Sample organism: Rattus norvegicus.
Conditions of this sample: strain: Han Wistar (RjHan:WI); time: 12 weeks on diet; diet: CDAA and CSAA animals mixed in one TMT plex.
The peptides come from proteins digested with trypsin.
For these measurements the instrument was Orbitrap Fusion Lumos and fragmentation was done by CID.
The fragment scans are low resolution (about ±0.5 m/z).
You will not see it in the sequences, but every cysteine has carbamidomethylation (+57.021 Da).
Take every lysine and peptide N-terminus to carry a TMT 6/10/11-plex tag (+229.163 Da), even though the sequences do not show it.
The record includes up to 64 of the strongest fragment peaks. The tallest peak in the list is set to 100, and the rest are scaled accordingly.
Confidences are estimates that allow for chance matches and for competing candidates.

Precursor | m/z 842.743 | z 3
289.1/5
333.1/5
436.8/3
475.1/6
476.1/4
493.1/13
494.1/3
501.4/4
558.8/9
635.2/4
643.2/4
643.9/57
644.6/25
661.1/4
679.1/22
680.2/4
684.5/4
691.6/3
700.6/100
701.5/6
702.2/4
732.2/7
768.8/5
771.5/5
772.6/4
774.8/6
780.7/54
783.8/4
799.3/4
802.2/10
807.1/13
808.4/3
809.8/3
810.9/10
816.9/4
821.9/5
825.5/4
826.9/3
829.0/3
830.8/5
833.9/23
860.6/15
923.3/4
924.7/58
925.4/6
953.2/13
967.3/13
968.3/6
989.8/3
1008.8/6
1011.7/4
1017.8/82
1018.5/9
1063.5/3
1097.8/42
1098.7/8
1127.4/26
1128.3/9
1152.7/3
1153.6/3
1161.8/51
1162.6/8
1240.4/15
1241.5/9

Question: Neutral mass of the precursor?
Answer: Subtract 1.00728 from the m/z and multiply the result by 3: 2525.207 Da.

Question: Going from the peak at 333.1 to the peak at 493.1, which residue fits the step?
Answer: Gap of 160.0 observed, consistent with residue mass 160.0 for cysteine (C) with carbamidomethylation.

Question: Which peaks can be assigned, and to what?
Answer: 333.1: y2+, 493.1: y3+, 679.1: y5+, 807.1: y6+, 967.3: y7+, 1127.4: y8+, 1240.4: y9+, 436.8: b4++, 501.4: b5++, 558.8: b6++, 643.9: b8++, 700.6: b9++, 780.7: b10++, 860.6: b11++, 924.7: b12++, 953.2: b13++, 1017.8: b14++, 1097.8: b15++, 1161.8: b16++, 494.1: y3+ iso1, 680.2: y5+ iso1, 968.3: y7+ iso1, 1128.3: y8+ iso1, 1241.5: y9+ iso1

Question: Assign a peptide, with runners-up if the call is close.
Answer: TALKEDGILCCQGECQW
How sure: confident, 99%
Lower-ranked matches: none close